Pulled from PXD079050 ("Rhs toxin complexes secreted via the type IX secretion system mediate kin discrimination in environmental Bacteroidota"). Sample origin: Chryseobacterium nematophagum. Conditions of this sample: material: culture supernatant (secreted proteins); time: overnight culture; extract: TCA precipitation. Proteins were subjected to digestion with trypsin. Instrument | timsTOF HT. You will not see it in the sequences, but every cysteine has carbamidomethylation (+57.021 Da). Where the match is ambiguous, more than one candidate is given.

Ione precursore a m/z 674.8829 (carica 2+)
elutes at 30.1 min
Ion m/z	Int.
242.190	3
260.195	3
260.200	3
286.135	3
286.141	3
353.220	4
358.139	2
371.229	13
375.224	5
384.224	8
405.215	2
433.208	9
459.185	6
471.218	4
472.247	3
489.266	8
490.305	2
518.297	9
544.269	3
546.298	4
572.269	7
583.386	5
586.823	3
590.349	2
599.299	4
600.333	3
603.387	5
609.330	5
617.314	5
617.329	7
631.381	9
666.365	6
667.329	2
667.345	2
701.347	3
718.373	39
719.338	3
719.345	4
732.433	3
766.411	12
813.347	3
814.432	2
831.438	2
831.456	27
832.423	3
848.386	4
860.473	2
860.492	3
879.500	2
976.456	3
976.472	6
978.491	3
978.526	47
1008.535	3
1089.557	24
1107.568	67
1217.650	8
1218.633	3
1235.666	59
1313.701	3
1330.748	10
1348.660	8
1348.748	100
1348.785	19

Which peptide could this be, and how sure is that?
{"IKEFLTQNDIK": "99%"}

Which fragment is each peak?
y2 260.195
b3-18 353.220
b3 371.229
y3 375.224
internal KEF 405.215
internal TQND 459.185
internal QNDI 471.218
y4 489.266
a4 490.305
b4 518.297
a5 603.387
y10-18^2+ 609.330
y5 617.329
b5 631.381
prec-17^2+ 666.365
y6-17 701.347
y6 718.373
b6 732.433
y7-17 814.432
y7 831.456
b7 860.492
y8 978.526
b9 1089.557
y9 1107.568
y10-18 1217.650
y10-17 1218.633
y10 1235.666
prec 1348.748

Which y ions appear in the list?
y2, y3, y4, y5, y6, y7, y8, y9 and y10.

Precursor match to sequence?
The calculated m/z comes out at 674.8772, for an error of +8.5 ppm.